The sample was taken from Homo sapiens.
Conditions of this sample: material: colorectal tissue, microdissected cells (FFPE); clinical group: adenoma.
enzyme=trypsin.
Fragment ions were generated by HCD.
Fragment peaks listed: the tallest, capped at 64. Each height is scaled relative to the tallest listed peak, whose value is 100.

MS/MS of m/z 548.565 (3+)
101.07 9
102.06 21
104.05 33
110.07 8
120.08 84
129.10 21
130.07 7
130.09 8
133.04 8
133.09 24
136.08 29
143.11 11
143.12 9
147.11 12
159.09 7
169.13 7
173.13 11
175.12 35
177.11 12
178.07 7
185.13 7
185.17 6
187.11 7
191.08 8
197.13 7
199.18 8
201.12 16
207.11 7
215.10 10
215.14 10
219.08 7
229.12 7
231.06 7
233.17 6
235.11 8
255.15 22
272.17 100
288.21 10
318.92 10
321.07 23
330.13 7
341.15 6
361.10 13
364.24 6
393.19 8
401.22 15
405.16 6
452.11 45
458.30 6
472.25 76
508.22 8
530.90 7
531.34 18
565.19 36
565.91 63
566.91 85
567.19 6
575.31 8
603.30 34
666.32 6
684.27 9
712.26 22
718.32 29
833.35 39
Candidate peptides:
1. C[Carbamidomethyl]C[Carbamidomethyl]MLFVDDMAEPR 0.99
Calculated monoisotopic mass: 1642.6612 Da
Protein match: Cell cycle and apoptosis regulator protein 2 (CCAR2, Q8N163)
Taxon: Homo sapiens
Observed mass: 1642.673 Da
Stretches of unproven order: none
Interpreted peaks:
101.07 9 ?
102.06 21 imm. E
104.05 33 imm. M
110.07 8 ?
120.08 84 imm. F
129.10 21 ?
130.07 7 ?
130.09 8 ?
133.04 8 a1
133.09 24 ?
136.08 29 ?
143.11 11 ?
143.12 9 ?
147.11 12 ?
159.09 7 ?
169.13 7 ?
173.13 11 ?
175.12 35 y1
177.11 12 ?
178.07 7 ?
185.13 7 ?
185.17 6 ?
187.11 7 internal VD-28
191.08 8 ?
197.13 7 ?
199.18 8 ?
201.12 16 ?
207.11 7 ?
215.10 10 internal VD
215.14 10 ?
219.08 7 ?
229.12 7 ?
231.06 7 internal DD
233.17 6 ?
235.11 8 ?
255.15 22 y2-17
272.17 100 y2
288.21 10 ?
318.92 10 ?
321.07 23 b2
330.13 7 internal VDD
341.15 6 ?
361.10 13 ?
364.24 6 ?
393.19 8 ?
401.22 15 y3
405.16 6 internal C[Carbamidomethyl]ML
452.11 45 b3
458.30 6 ?
472.25 76 y4
508.22 8 ?
530.90 7 ?
531.34 18 ?
565.19 36 b4
565.91 63 ?
566.91 85 ?
567.19 6 ?
575.31 8 ?
603.30 34 y5
666.32 6 ?
684.27 9 a5
712.26 22 b5
718.32 29 y6
833.35 39 y7